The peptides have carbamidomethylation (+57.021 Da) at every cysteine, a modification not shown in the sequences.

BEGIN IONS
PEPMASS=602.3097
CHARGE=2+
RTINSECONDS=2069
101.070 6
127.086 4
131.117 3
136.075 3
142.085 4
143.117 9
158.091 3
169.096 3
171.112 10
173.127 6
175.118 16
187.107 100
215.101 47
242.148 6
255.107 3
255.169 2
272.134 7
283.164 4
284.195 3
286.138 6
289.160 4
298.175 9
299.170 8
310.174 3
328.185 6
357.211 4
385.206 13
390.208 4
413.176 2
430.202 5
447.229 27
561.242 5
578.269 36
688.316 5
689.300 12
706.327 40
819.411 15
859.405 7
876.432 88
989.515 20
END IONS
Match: N[Deamidated]VIGLQMGTNR
Match confidence: near certain, 99%
Alternatives: nothing close
Calculated monoisotopic mass: 1202.6078 Da
Precursor error: -2.4 ppm
Matched intensity: 91%
Source protein: Transgelin-2 (TAGLN2, P37802)
Protein positions: 172-182
Species: Homo sapiens
Measured neutral mass: 1202.605 Da
Stretches of unproven order: N1-V2
Ion assignments:
ion	m/z
y1	175.118
y2	289.160
y3	390.208
y4	447.229
y5	578.269
y6	706.327
y7	819.411
y8	876.432
y9	989.515
b2	215.101
b3	328.185
b4	385.206
y1-NH3	158.091
y2-NH3	272.134
y4-NH3	430.202
y5-NH3	561.242
y6-H2O	688.316
y6-NH3	689.300
y8-NH3	859.405
b3-H2O	310.174
a2	187.107
a4	357.211
internal IG-CO	143.117
internal IG	171.112
internal LQ	242.148
internal IGL	284.195
internal GLQ	299.170
imm. Q	101.070

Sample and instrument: This sample is of Homo sapiens origin. Recorded for this sample: clinical group: histologically normal; time: adult; material: platelets; extract: basic reversed-phase peptide fractionation; method: basic reversed-phase fractionation, LTQ Orbitrap Velos; fraction: 09. Digestion: trypsin. The method of fragmentation was HCD.